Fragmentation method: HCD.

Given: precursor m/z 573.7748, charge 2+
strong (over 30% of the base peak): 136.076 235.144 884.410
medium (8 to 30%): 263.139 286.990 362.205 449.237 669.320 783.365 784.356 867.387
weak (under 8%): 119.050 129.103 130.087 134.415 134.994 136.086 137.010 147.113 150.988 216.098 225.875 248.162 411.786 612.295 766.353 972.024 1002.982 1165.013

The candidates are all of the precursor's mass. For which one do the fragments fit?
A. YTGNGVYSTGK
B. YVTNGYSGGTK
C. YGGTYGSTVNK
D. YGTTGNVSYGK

YVTNGYSGGTK, choice B. In terms of matched b and y ions, the counts are 1 for A, 9 for B, 1 for C and 1 for D.

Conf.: firm
Peaks accounted for: 129.103 -> y1-H2O, 130.087 -> y1-NH3, 136.076 -> Y immonium, 147.113 -> y1, 216.098 -> TN internal, 235.144 -> a2, 248.162 -> y2, 263.139 -> b2, 362.205 -> y4, 449.237 -> y5, 612.295 -> y6, 669.320 -> y7, 783.365 -> y8, 867.387 -> y9-NH3, 884.410 -> y9